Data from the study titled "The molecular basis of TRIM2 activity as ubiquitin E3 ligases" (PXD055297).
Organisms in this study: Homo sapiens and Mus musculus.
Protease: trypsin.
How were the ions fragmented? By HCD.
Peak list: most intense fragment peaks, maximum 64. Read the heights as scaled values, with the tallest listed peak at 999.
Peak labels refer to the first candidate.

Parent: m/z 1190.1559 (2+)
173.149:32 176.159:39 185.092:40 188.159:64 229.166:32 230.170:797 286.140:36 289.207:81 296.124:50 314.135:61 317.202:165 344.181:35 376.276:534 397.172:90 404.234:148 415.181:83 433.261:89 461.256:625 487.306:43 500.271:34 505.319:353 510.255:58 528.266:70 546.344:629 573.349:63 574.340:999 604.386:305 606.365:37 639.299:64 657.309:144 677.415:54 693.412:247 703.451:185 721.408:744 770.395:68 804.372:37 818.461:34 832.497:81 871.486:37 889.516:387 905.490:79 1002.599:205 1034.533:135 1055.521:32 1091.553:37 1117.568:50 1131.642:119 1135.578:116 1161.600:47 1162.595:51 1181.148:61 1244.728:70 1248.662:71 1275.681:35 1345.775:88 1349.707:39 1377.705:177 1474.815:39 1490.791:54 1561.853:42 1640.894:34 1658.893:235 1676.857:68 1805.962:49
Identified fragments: 185.092 internal PS, 230.170 tag ion, 286.140 internal GEV, 289.207 a1, 296.124 internal PSE-H2O, 314.135 internal PSE, 317.202 b1, 344.181 internal ETL, 376.276 y1, 404.234 b2, 415.181 internal PSET, 433.261 a3, 461.256 b3, 487.306 y2-H2O, 505.319 y2, 528.266 internal PSETL, 546.344 a4, 574.340 b4, 604.386 y3, 657.309 internal PSETLE, 693.412 a5, 703.451 y4, 721.408 b5, 818.461 b6, 832.497 y5, 889.516 y6, 905.490 b7, 1002.599 y7, 1034.533 b8, 1117.568 b9-H2O, 1131.642 y8, 1135.578 b9, 1181.148 prec-H2O++, 1244.728 y9, 1248.662 b10, 1345.775 y10, 1349.707 a11, 1377.705 b11, 1474.815 y11, 1490.791 b12, 1561.853 y12, 1640.894 y13-H2O, 1658.893 y13, 1676.857 b14, 1805.962 y14
Potential peptides:
  (tmt)-SSGIFPSETLEIGEVVEK(tmt) (confidence 0.99)
Modifications: a TMT 6/10/11-plex tag on the N-terminus and a TMT 6/10/11-plex tag on K18
Chemical formula: C101[13C]8H177N21[15N]2O35
Theoretical neutral mass: 2378.2987 Da
Matched intensity: 91%
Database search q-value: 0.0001
Protein match: A-kinase anchor protein 9 (Akap9, Q70FJ1)
Protein positions: 893-910
Order not shown by the fragments: none